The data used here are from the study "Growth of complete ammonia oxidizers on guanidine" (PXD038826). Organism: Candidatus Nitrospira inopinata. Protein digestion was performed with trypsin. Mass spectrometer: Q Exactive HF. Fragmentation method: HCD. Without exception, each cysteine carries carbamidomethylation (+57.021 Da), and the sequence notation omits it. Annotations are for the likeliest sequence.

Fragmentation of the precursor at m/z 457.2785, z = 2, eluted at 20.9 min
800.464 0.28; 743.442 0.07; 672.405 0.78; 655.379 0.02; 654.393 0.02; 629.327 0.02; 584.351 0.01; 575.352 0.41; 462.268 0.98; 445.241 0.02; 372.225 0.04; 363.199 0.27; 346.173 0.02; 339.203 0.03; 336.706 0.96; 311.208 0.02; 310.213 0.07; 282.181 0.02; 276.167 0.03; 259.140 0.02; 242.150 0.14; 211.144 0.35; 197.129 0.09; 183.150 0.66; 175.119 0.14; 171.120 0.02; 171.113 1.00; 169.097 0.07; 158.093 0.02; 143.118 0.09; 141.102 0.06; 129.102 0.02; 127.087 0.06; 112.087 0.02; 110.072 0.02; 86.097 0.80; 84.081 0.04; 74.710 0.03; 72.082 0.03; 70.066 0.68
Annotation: 70.066 is immonium P; 72.082 is immonium V; 86.097 is immonium L/I; 112.087 is immonium R-NH3; 141.102 is internal AP-CO; 143.118 is a2; 158.093 is y1-NH3; 169.097 is internal AP; 171.113 is b2; 175.119 is y1; 183.150 is internal PI-CO; 211.144 is internal PI; 242.150 is b3; 259.140 is y2-NH3; 276.167 is y2; 282.181 is internal API; 310.213 is internal PIV; 311.208 is a4; 336.706 is y6^2; 339.203 is b4; 346.173 is y3-NH3; 363.199 is y3; 372.225 is y7^2; 445.241 is y4-NH3; 462.268 is y4; 575.352 is y5; 654.393 is y6-H2O; 655.379 is y6-NH3; 672.405 is y6; 743.442 is y7; 800.464 is y8
Peptide call: LGAPIVSTR
Probability: 0.99
Next best: n/a
Elemental formula: C40H72N12O12 | Theoretical neutral mass: 912.5393 Da | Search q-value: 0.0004 | Taxon: Candidatus Nitrospira